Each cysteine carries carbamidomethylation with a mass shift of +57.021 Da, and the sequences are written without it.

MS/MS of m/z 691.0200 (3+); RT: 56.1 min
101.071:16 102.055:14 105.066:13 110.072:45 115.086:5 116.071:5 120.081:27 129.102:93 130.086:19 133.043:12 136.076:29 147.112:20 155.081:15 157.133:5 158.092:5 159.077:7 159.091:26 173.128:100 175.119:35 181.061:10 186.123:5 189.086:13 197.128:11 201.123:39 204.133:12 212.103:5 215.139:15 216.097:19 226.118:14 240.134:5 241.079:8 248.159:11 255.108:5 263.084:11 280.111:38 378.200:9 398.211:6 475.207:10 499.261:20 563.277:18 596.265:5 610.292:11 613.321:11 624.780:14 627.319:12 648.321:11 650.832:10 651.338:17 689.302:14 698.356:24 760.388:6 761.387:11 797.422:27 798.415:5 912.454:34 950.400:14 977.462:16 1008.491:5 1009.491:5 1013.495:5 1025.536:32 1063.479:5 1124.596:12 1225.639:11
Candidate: SLSQGSTNATVLDVAQTGGHK (prob. 99%)
Modified residues: none
Precursor error: +1.9 ppm
Share of listed intensity explained: 51%
Backbone bonds with an ion: 11 of 20
Order not fixed by the main ion series: S1-L2, S3-A9, G18-H20
Peak annotations:
101.071 16 imm. Q
102.055 14 none
105.066 13 none
110.072 45 imm. H
115.086 5 none
116.071 5 none
120.081 27 none
129.102 93 y1-H2O
130.086 19 y1-NH3
133.043 12 none
136.076 29 none
147.112 20 y1
155.081 15 none
157.133 5 none
158.092 5 none
159.077 7 none
159.091 26 none
173.128 100 a2
175.119 35 none
181.061 10 none
186.123 5 none
189.086 13 none
197.128 11 none
201.123 39 b2
204.133 12 none
212.103 5 none
215.139 15 none
216.097 19 internal TGG
226.118 14 none
240.134 5 none
241.079 8 none
248.159 11 none
255.108 5 none
263.084 11 none
280.111 38 none
378.200 9 none
398.211 6 y4
475.207 10 none
499.261 20 y5
563.277 18 none
596.265 5 none
610.292 11 y6-NH3
613.321 11 y12^2
624.780 14 none
627.319 12 y6
648.321 11 none
650.832 10 none
651.338 17 none
689.302 14 none
698.356 24 y7
760.388 6 none
761.387 11 none
797.422 27 y8
798.415 5 none
912.454 34 y9
950.400 14 none
977.462 16 none
1008.491 5 y10-NH3
1009.491 5 y10-NH3+i
1013.495 5 none
1025.536 32 y10
1063.479 5 none
1124.596 12 y11
1225.639 11 y12

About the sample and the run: The specimen is from Homo sapiens. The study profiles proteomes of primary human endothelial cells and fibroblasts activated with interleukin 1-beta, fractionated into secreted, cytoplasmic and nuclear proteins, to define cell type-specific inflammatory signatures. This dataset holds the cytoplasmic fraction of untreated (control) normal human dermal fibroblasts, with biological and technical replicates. MS/MS fragmentation: HCD.